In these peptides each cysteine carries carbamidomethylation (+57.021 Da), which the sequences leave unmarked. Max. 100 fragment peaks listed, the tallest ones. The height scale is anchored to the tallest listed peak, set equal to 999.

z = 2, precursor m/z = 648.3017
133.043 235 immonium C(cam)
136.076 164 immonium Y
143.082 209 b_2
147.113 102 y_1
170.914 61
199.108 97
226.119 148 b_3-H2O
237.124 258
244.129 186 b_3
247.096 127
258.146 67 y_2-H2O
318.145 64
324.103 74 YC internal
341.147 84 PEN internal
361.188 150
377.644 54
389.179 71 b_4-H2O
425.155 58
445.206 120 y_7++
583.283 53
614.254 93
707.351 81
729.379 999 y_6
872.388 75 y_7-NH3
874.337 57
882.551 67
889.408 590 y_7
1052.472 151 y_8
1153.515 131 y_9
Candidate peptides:
1. AATYCPENIEK - confident
PTMs: only the fixed ones
Error: +1.9 ppm
Intensity explained: 74%
Backbone bonds with an ion: 5 of 10
From protein: DNA, SC009 (AO090009000553, Q2UTX6)
Protein's organism: Aspergillus oryzae

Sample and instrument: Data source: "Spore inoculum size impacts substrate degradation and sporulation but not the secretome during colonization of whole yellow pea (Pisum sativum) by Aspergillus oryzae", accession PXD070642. Species in the dataset: Lathyrus oleraceus and Aspergillus oryzae RIB40. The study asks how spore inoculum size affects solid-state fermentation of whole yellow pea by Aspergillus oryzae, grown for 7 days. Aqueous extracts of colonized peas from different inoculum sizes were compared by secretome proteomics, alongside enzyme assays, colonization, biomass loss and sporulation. Aqueous extracts of colonized peas; SDC lysis, TCEP/CAA reduction-alkylation, Lys-C/trypsin digestion, C18 cleanup; nanoLC C18 85 min gradient, Orbitrap Exploris 480 DDA HCD, technical triplicates. Recorded for this sample: material: aqueous extract of colonized pea; time: 7 days; medium: whole yellow pea (solid-state fermentation). Enzyme: trypsin. The instrument in this experiment was Orbitrap Exploris 480.